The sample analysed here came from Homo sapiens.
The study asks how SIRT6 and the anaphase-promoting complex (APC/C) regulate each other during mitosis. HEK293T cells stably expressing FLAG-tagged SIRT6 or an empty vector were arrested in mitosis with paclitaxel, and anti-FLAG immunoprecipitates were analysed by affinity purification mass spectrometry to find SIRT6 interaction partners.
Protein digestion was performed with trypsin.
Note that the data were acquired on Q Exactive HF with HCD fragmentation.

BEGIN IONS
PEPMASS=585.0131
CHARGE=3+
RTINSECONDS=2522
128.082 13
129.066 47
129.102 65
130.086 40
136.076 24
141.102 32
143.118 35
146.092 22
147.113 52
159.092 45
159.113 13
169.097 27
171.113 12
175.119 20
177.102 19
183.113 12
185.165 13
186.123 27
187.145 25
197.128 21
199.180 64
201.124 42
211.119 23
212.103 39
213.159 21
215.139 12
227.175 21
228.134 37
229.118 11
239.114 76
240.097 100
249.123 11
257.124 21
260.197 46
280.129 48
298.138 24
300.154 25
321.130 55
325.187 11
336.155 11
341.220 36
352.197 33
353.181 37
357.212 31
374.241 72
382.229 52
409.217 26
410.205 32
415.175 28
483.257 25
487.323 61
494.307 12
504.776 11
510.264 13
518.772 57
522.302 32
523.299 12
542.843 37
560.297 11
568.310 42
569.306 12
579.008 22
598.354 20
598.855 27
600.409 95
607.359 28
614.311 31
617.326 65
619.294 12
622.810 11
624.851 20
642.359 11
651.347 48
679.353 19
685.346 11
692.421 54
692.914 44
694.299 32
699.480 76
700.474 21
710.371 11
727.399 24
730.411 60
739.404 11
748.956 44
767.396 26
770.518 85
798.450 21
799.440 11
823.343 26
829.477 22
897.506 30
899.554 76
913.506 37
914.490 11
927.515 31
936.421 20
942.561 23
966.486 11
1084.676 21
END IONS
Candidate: QQLGIEK[Carbamidomethyl]EAVLLNLK (strong)
Chemical formula: C78H137N21O24
Precursor mass error: +1.7 ppm
Explained intensity: 56%
Backbone bonds with an ion: 12 of 14
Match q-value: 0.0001
Protein's organism: Homo sapiens
Measured neutral mass: 1752.017 Da
Residues whose order the peaks leave open: G4-I5
Ions assigned: 147.113 y1; 260.197 y2; 374.241 y3; 487.323 y4; 600.409 y5; 699.480 y6; 770.518 y7; 899.554 y8; 1084.676 y9; 542.843 y9++; 607.359 y10++; 692.421 y12++; 748.956 y13++; 257.124 b2; 129.102 y1-H2O; 130.086 y1-NH3; 357.212 y3-NH3; 598.354 y10-H2O++; 598.855 y10-NH3++; 239.114 b2-H2O; 240.097 b2-NH3; 352.197 b3-H2O; 353.181 b3-NH3; 409.217 b4-H2O; 410.205 b4-NH3; 522.302 b5-H2O; 651.347 b6-H2O; 966.486 b8-NH3; 483.257 b8-H2O++; 518.772 b9-H2O++; 568.310 b10-H2O++; 624.851 b11-H2O++; 579.008 precursor-H2O+++; 143.118 int(LG-CO); 171.113 int(LG); 185.165 int(VL-CO); 199.180 int(LL-CO); 213.159 int(VL); 227.175 int(LL); 228.134 int(LN); 300.154 int(GIE); 341.220 int(LLN)